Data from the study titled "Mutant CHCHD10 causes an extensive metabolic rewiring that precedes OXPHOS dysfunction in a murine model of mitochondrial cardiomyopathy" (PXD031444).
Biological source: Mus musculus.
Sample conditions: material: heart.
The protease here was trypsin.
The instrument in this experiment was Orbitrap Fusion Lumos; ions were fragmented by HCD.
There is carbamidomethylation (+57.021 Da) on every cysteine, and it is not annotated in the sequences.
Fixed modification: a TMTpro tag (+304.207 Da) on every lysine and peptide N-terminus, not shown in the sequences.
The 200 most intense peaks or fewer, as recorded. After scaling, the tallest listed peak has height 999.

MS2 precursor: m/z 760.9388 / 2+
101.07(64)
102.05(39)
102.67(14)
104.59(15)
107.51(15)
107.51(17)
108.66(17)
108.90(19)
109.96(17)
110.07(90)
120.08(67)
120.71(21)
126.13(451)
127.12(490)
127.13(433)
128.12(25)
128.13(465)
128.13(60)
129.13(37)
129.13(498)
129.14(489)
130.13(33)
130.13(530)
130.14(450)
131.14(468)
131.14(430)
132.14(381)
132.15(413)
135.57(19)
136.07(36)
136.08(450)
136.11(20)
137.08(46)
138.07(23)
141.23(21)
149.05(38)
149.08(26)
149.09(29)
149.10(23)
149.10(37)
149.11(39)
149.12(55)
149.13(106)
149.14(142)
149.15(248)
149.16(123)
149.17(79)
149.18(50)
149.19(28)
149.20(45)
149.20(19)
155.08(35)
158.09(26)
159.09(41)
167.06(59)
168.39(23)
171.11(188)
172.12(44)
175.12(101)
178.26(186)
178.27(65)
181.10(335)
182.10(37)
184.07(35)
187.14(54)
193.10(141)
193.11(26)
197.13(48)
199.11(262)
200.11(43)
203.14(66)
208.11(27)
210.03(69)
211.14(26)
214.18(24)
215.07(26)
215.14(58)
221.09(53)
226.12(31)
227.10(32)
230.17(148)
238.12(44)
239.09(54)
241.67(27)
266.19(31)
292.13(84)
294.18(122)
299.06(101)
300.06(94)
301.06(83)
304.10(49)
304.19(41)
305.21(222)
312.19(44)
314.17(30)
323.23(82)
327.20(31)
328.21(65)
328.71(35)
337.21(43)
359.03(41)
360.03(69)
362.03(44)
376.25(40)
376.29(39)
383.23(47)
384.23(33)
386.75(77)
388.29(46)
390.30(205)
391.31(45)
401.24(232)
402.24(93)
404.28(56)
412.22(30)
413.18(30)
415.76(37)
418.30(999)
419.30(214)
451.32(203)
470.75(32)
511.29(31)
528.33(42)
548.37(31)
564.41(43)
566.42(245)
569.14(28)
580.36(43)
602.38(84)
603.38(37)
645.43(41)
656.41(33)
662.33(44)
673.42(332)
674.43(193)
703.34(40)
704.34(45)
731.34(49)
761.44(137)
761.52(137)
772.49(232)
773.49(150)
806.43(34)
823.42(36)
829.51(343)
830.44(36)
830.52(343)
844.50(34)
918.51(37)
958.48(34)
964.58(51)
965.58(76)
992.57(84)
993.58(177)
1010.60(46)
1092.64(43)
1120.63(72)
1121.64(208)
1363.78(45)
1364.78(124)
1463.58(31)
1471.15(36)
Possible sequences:
  IPSAVGYQPTLA 99%
Chemical formula: C64[13C]7H114N14[15N]2O20
Monoisotopic mass: 1519.8571 Da
Mass error: +3.9 ppm
Share of listed intensity explained: 60%
Backbone bonds with an ion: 9 of 11
Observed mass: 1519.863 Da
Specificity: one end was not made by the enzyme
What each peak is: 418.30 (b1) | 130.13 (tag reporter) | 129.13 (tag reporter) | 127.12 (tag reporter) | 129.14 (tag reporter) | 131.14 (tag reporter) | 128.13 (tag reporter) | 126.13 (tag reporter) | 130.14 (tag reporter) | 136.08 (Imm-Y) | 127.13 (tag reporter) | 131.14 (tag reporter) | 132.15 (tag reporter) | 132.14 (tag reporter) | 829.51 (b6) | 830.52 (b6 isotope) | 673.42 (b4) | 772.49 (b5) | 401.24 (y4) | 305.21 (intact tag) | 419.30 (b1 isotope) | 390.30 (a1) | 674.43 (b4 isotope) | 773.49 (b5 isotope) | 294.18 (int PTL-H2O) | 402.24 (y4 isotope) | 602.38 (b3) | 992.57 (b7) | 1120.63 (b8) | 203.14 (y2) | 101.07 (Imm-Q) | 128.13 (tag reporter) | 964.58 (a7) | 383.23 (y4-H2O) | 137.08 (Imm-Y isotope) | 391.31 (a1 isotope) | 312.19 (int PTL) | 1092.64 (a8) | 645.43 (a4) | 304.19 (y3) | 603.38 (b3 isotope) | 129.13 (tag reporter) | 830.44 (y8-H2O) | 130.13 (tag reporter) | 511.29 (y5-H2O) | 412.22 (int PSAVG) | 128.12 (tag reporter)